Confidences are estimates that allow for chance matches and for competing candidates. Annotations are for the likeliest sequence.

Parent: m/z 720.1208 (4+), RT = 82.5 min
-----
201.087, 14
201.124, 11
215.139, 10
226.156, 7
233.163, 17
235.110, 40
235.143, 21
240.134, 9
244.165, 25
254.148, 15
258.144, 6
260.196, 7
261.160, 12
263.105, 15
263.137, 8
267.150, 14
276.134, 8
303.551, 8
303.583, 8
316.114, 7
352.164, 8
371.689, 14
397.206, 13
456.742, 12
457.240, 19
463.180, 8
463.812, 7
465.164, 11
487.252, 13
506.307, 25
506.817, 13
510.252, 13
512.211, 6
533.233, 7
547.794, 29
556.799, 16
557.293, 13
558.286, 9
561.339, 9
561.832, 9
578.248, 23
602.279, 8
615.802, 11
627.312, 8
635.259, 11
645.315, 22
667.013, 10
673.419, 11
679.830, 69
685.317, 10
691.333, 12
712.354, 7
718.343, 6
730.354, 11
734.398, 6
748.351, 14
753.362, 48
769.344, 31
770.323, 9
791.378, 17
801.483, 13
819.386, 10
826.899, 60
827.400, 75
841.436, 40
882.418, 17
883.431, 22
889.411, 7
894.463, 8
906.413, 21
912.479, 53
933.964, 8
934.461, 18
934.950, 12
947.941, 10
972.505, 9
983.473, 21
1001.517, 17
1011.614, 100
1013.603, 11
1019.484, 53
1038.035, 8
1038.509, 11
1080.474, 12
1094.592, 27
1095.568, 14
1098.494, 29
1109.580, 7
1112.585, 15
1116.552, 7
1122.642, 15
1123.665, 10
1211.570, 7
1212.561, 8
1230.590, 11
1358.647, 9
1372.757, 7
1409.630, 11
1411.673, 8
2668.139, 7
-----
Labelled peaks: 244.17 -> y2 +PK, 487.25 -> y4 +EN, 602.28 -> y5 +D, 1001.52 -> y9, 1116.55 -> y10 +D, 1230.59 -> y11 +N, 615.80 -> y11(2+), 1358.65 -> y13 +GA, 679.83 -> y13(2+), 753.36 -> y14(2+) +F, 826.90 -> y15(2+) +F, 883.43 -> y16(2+) +I, 933.96 -> y17(2+) +T, 558.29 -> b6, 645.32 -> b7 +S, 371.69 -> b8(2+) +P, 841.44 -> b9 +V, 912.48 -> b10 +A, 456.74 -> b10(2+), 1112.59 -> b12 +VT, 556.80 -> b12(2+), 1372.76 -> b14 +IF, 226.16 -> y2-H2O, 712.35 -> y6-H2O, 627.31 -> b7-H2O, 894.46 -> b10-H2O, 1094.59 -> b12-H2O, 1095.57 -> b12-NH3, 547.79 -> b12-H2O(2+), 240.13 -> int(SGL-H2O), 258.14 -> int(SGL), 276.13 -> int(FGA), 352.16 -> int(FFG), 827.40 -> y15(2+)+i
First choice: KGSGLDSPVAVTIFFGANDSALKDENPK (99%)
Calculated mass: 2876.4556 Da
Error: -0.5 ppm
Cleavages seen: 16 of 27
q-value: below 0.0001
Observed mass: 2876.454 Da
Residues whose order the peaks leave open: K1-D6, G16-A17, S20-K23, E25-N26, P27-K28

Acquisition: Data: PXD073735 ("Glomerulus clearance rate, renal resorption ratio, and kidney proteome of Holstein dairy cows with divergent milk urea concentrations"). The analysed material came from Bos taurus. Recorded for this sample: strain: German Holstein; material: kidney cortex and medulla; medium: total mixed ration, 15% crude protein. The peptides come from proteins digested with trypsin. The experiment used Q Exactive HF as its mass spectrometer.